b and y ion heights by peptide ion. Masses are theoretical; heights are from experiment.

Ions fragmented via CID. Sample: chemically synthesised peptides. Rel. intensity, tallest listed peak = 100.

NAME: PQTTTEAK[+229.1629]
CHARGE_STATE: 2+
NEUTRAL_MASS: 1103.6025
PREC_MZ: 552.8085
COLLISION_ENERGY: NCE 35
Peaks
226.1186;38.0 = b2
327.1663;20.0 = b3
376.2757;47.0 = y1
428.2140;10.0 = b4
440.2529;2.0 = y6^2+
447.3128;76.0 = y2
504.2822;16.0 = y7^2+
529.2617;15.0 = b5
576.3555;53.0 = y3
658.3043;18.0 = b6
677.4031;49.0 = y4
729.3414;11.0 = b7
778.4508;42.0 = y5
879.4985;100.0 = y6
1007.5571;1.0 = y7

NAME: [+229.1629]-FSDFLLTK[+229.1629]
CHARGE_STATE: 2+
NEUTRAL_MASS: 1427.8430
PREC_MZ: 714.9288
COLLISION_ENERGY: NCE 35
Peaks
376.2757;16.0 = y1
377.2386;12.0 = b1
464.2707;6.0 = b2
477.3234;24.0 = y2
579.2976;100.0 = b3
590.4075;25.0 = y3
703.4915;15.0 = y4
726.3660;13.0 = b4
839.4501;25.0 = b5
850.5599;86.0 = y5
952.5341;23.0 = b6
965.5869;9.0 = y6
1052.6189;23.0 = y7
1053.5818;13.0 = b7

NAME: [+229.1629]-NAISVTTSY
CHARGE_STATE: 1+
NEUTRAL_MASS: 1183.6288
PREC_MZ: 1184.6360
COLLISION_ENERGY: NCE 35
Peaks
344.2131;16.0 = b1
415.2502;50.0 = b2
528.3343;94.0 = b3
615.3663;89.0 = b4
714.4348;100.0 = b5
770.3931;1.0 = y7
815.4824;95.0 = b6
916.5301;57.0 = b7
1003.5621;57.0 = b8

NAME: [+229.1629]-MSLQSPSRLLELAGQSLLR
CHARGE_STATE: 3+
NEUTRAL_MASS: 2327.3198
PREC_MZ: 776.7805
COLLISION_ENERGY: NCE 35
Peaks
288.2030;2.8 = y2
361.2107;11.1 = b1
401.2871;2.8 = y3
448.2427;13.9 = b2
488.3191;5.6 = y4
550.3271;6.9 = y10^2+
558.8053;37.5 = b8^2+
561.3268;16.7 = b3
606.8691;8.3 = y11^2+
615.3473;11.1 = b9^2+
616.3777;6.9 = y5
671.8893;16.7 = b10^2+
673.3992;36.1 = y6
684.9197;6.9 = y12^2+
689.3854;44.4 = b4
728.4357;12.5 = y13^2+
736.4106;100.0 = b11^2+
744.4363;50.0 = y7
792.9527;36.1 = b12^2+
820.4781;19.4 = y15^2+
828.4713;44.4 = b13^2+
856.9820;11.1 = b14^2+
857.5203;79.2 = y8
873.4702;2.8 = b6
884.5074;19.4 = y16^2+
921.0112;19.4 = b15^2+
941.0494;30.6 = y17^2+
960.5022;8.3 = b7
964.5273;52.8 = b16^2+
984.5655;75.0 = y18^2+
986.5629;38.9 = y9
1021.0693;25.0 = b17^2+
1077.6113;37.5 = b18^2+
1099.6470;29.2 = y10
1116.6033;1.4 = b8
1212.7311;26.4 = y11
1471.8140;1.4 = b11

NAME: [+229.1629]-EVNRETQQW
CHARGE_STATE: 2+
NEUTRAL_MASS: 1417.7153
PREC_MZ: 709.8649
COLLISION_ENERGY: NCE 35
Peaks
333.1557;3.0 = y2
359.2128;14.0 = b1
364.7163;3.0 = b4^2+
429.2375;6.0 = b5^2+
458.2812;8.0 = b2
479.7614;4.0 = b6^2+
543.7907;20.0 = b7^2+
562.2620;1.0 = y4
572.3242;8.0 = b3
607.8200;100.0 = b8^2+
691.3046;5.0 = y5
728.4252;4.0 = b4
847.4057;5.0 = y6
857.4678;7.0 = b5
958.5155;5.0 = b6
961.4486;13.0 = y7
1060.5171;25.0 = y8
1086.5741;14.0 = b7
1214.6327;5.0 = b8

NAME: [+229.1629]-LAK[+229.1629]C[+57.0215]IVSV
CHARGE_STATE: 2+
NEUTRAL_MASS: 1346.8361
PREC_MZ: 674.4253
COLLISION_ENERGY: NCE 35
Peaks
343.2543;8.0 = b1
414.2914;6.0 = b2
466.2936;23.0 = b4^2+
522.8356;61.0 = b5^2+
572.3698;100.0 = b6^2+
615.8859;38.0 = b7^2+
771.5493;2.0 = b3
931.5800;1.0 = b4
934.5593;5.0 = y6
1005.5964;11.0 = y7
1044.6639;2.0 = b5

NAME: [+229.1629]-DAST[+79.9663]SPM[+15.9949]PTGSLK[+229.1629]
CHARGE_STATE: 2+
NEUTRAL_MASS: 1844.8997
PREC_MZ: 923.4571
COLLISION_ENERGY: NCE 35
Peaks
345.1971;58.0 = b1
376.2757;59.0 = y1
416.2343;18.0 = b2
489.3598;8.0 = y2
503.2663;10.0 = b3
538.3046;7.0 = y8^2+
576.3918;6.0 = y3
633.4133;24.0 = y4
672.3276;6.0 = y10^2+
684.2803;7.0 = b4
715.8436;2.0 = y11^2+
734.4610;4.0 = y5
751.3622;4.0 = y12^2+
771.3123;9.0 = b5
831.5137;42.0 = y6
868.3651;17.0 = b6
978.5491;13.0 = y7
1015.4005;13.0 = b7
1075.6019;71.0 = y8
1162.6339;100.0 = y9
1213.5010;2.0 = b9
1343.6479;2.0 = y10
1430.6799;3.0 = y11
1470.6385;17.0 = b12
1501.7170;29.0 = y12

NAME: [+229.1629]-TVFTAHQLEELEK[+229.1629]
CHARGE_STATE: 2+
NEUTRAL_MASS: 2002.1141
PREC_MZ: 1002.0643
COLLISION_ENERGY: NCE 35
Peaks
331.2179;23.4 = b1
376.2757;54.7 = y1
430.2863;37.5 = b2
495.2895;3.1 = y6^2+
505.3183;34.4 = y2
507.7821;6.2 = b7^2+
559.3187;9.4 = y7^2+
577.3547;50.0 = b3
618.4024;45.3 = y3
627.8482;7.8 = y8^2+
628.8455;9.4 = b9^2+
678.4024;81.2 = b4
693.3668;7.8 = b10^2+
713.8906;3.1 = y10^2+
747.4450;56.2 = y4
749.4395;68.8 = b5
749.9088;14.1 = b11^2+
814.4301;6.2 = b12^2+
836.9590;37.5 = y12^2+
876.4876;48.4 = y5
886.4984;73.4 = b6
989.5717;68.8 = y6
1014.5570;67.2 = b7
1117.6302;42.2 = y7
1127.6411;31.2 = b8
1254.6891;100.0 = y8
1256.6836;46.9 = b9
1325.7262;43.8 = y9
1385.7262;32.8 = b10
1426.7739;40.6 = y10
1498.8103;29.7 = b11
1573.8423;40.6 = y11
1627.8529;28.1 = b12
1672.9108;9.4 = y12

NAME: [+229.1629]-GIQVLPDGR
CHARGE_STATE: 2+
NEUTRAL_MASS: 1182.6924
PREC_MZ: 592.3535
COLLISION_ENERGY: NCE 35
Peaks
175.1190;2.0 = y1
232.1404;63.0 = y2
287.1917;5.0 = b1
328.6899;1.0 = y6^2+
400.2757;6.0 = b2
444.2201;7.0 = y4
528.3343;14.0 = b3
557.3042;5.0 = y5
627.4027;17.0 = b4
656.3726;16.0 = y6
740.4868;38.0 = b5
784.4312;7.0 = y7
897.5153;3.0 = y8
952.5665;100.0 = b7
1009.5880;3.0 = b8

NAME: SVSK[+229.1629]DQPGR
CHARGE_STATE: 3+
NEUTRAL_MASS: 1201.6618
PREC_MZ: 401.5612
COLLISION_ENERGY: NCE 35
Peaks
175.1190;3.5 = y1
187.1077;15.3 = b2
229.1295;2.4 = y4^2+
274.1397;2.4 = b3
316.2025;3.5 = b4^2+
329.1932;37.6 = y3
373.7159;7.1 = b5^2+
437.7452;15.3 = b6^2+
457.2518;7.1 = y4
465.2719;10.6 = y6^2+
508.7880;100.0 = y7^2+
514.7823;1.2 = b8^2+
572.2787;11.8 = y5

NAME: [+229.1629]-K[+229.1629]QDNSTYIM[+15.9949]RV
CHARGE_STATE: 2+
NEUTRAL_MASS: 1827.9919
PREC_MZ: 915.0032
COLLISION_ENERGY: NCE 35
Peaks
830.5136;100.0 = b3
856.4637;16.7 = b10^2+
885.4499;16.7 = y7
999.4928;50.0 = y8